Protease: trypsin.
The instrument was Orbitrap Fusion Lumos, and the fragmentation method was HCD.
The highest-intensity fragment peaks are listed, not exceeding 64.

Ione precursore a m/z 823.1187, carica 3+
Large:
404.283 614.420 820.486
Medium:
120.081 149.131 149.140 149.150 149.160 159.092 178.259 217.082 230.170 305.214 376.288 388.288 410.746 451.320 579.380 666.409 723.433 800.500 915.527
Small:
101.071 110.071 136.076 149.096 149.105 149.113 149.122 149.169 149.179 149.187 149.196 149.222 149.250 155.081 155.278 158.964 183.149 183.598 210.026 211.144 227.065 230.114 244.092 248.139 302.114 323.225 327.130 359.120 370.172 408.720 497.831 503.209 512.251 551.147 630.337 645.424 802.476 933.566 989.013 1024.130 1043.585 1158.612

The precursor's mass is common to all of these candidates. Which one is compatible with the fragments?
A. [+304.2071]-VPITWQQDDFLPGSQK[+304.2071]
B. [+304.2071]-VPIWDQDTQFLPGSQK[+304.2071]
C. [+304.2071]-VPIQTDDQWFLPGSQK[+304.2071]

Option B. b and y ions that find a matching peak: 9 for A, 13 for B and 9 for C.

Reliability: very high, 99%
Peak annotations: y1+ +K[+304.2071] = 451.320, y2+ +Q = 579.380, y3+ +S = 666.409, y4+ +G = 723.433, y5+ +P = 820.486, y5++ = 410.746, y6+ +L = 933.566, b1+ +[+304.2071]-V = 404.283, b3+ +PI = 614.420, b4+ +W = 800.500, b5+ +D = 915.527, b6+ +Q = 1043.585, b7+ +D = 1158.612, y5-H2O+ = 802.476, a1+ = 376.288, int PG = 155.081, int PI-CO = 183.149, int PI = 211.144, int DT = 217.082, int TQ = 230.114, int DQ = 244.092, int WD = 302.114, int DQD = 359.120, int PGSQ = 370.172, int PIWD = 512.251, imm(Q) = 101.071, imm(F) = 120.081, imm(W) = 159.092, tag ion = 305.214